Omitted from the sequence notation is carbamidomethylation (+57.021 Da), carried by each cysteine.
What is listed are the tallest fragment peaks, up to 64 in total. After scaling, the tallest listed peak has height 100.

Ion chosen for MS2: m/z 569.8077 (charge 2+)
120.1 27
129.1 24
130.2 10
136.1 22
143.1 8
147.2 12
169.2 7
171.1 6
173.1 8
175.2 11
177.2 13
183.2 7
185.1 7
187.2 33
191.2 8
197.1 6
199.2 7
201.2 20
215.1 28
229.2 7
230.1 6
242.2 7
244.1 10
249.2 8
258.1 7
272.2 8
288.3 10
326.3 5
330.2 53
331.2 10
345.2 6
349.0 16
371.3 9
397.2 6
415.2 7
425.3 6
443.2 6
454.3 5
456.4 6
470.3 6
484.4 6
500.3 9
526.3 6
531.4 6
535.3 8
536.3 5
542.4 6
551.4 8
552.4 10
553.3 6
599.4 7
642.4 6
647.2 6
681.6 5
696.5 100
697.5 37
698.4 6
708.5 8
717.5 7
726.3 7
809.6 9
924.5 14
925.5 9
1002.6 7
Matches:
1. DVDIPVEVPR (99%)
Mods: none
Molecular formula: C50H83N13O17
Monoisotopic mass: 1137.6030 Da
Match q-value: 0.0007
Source protein: Calponin-homology (CH) domain-containing protein (A0A913XDK4)
Position in protein: 767-776
Precursor neutral mass: 1137.601 Da
Order taken from the database: D1-V2
Identified fragments:
120.1 27 unknown
129.1 24 unknown
130.2 10 unknown
136.1 22 unknown
143.1 8 unknown
147.2 12 unknown
169.2 7 unknown
171.1 6 unknown
173.1 8 unknown
175.2 11 y1
177.2 13 unknown
183.2 7 unknown
185.1 7 unknown
187.2 33 a2
191.2 8 unknown
197.1 6 b2-H2O
199.2 7 unknown
201.2 20 unknown
215.1 28 b2
229.2 7 unknown
230.1 6 unknown
242.2 7 unknown
244.1 10 unknown
249.2 8 unknown
258.1 7 unknown
272.2 8 y2
288.3 10 unknown
326.3 5 unknown
330.2 53 b3
331.2 10 unknown
345.2 6 unknown
349.0 16 y6 2+
371.3 9 y3
397.2 6 unknown
415.2 7 a4
425.3 6 b4-H2O
443.2 6 b4
454.3 5 unknown
456.4 6 unknown
470.3 6 unknown
484.4 6 unknown
500.3 9 y4
526.3 6 unknown
531.4 6 unknown
535.3 8 unknown
536.3 5 unknown
542.4 6 unknown
551.4 8 unknown
552.4 10 unknown
553.3 6 unknown
599.4 7 y5
642.4 6 unknown
647.2 6 unknown
681.6 5 unknown
696.5 100 y6
697.5 37 y6 M+1
698.4 6 unknown
708.5 8 unknown
717.5 7 unknown
726.3 7 unknown
809.6 9 y7
924.5 14 y8
925.5 9 y8 M+1
1002.6 7 unknown

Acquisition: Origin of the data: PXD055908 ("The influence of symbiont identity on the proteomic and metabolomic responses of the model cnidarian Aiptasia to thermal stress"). Source species: Exaiptasia diaphana. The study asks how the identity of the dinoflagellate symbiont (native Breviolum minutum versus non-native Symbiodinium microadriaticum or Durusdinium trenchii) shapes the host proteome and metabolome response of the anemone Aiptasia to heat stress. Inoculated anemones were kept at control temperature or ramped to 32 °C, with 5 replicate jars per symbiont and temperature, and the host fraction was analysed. Recorded for this sample: material: host tissue fraction (symbionts removed). Protease: trypsin. Mass spectrometer: Orbitrap Fusion Lumos. Fragmentation method: HCD. Fragment masses are of low resolution, good to about 0.5 m/z.